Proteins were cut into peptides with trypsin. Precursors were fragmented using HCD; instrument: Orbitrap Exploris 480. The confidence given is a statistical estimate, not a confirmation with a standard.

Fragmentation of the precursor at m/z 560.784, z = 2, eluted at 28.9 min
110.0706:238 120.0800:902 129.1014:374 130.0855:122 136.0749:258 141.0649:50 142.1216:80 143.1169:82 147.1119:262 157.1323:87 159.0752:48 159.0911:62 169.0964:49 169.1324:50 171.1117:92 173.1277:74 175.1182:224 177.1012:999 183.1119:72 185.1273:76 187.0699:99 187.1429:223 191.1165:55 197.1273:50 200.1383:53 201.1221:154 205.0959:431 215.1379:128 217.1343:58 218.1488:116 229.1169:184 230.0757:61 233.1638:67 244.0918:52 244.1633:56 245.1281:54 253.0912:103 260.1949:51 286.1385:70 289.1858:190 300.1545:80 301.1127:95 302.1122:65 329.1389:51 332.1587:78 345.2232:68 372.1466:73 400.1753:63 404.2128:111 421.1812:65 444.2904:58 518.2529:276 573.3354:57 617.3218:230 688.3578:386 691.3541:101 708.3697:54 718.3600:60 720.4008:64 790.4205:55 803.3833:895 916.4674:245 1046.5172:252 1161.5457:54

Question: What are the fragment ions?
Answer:
imm. F 120.0800
y1-H2O 129.1014
y1-NH3 130.0855
internal AV-CO 143.1169
y1 147.1119
internal DA-CO 159.0752
internal AV 171.1117
a2 177.1012
internal DA 187.0699
y2-H2O 200.1383
y2-NH3 201.1221
b2 205.0959
y2 218.1488
internal ID 229.1169
internal ND 230.0757
internal DAV 286.1385
y3 289.1858
internal IDA 300.1545
internal NDA 301.1127
internal NDAA 372.1466
y4 404.2128
y5 518.2529
y6 617.3218
y7 688.3578
y8 803.3833
y9 916.4674
y10-NH3 1046.5172

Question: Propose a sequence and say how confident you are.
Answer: GFIDAVNDAAK (99%)

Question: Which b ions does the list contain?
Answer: b2.

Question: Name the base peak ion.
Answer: The peak at m/z 177.1012 comes from a2, that is, the first 2 residues (GF), charge 1+, minus CO.

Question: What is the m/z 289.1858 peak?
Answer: m/z 289.1858: y3, the last 3 residues (AAK), charge 1+.

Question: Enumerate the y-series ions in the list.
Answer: y1, y2, y3, y4, y5, y6, y7, y8 and y9.